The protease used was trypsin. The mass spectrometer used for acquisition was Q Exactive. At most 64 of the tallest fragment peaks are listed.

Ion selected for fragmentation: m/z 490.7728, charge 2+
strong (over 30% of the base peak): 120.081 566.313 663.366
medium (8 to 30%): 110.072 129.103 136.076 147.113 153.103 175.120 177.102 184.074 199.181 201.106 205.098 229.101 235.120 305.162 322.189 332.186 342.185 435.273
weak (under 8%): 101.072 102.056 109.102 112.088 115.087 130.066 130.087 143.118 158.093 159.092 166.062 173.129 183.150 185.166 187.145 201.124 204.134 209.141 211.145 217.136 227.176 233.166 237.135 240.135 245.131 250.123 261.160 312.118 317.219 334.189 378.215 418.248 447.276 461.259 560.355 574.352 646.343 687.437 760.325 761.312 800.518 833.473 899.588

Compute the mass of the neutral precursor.
Taking the proton mass 1.00728 off the m/z and then multiplying by 2 gives 979.531 Da.

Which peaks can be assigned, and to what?
R-NH3 immonium 112.09
F immonium 120.08
y1-NH3 158.09
y1 175.12
a2 177.10
int. IP-CO 183.15
int. PM-CO 201.11
b2 205.10
int. IP 211.15
int. MI-CO 217.14
int. PM 229.10
int. IF-CO 233.17
int. MI 245.13
int. IF 261.16
y2-NH3 305.16
y2 322.19
y5^2 332.19
int. IPM 342.19
y3-NH3 418.25
y3 435.27
y4 566.31
y5-NH3 646.34
y5 663.37
y7 833.47

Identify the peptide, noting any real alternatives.
1. FGIPMIFR [secure]

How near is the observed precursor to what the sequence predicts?
Compared with the calculated m/z (490.7729), the error amounts to -0.3 ppm.

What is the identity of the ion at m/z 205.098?
m/z 205.098 is assigned as b2, that is, the first 2 residues (FG), charge 1+.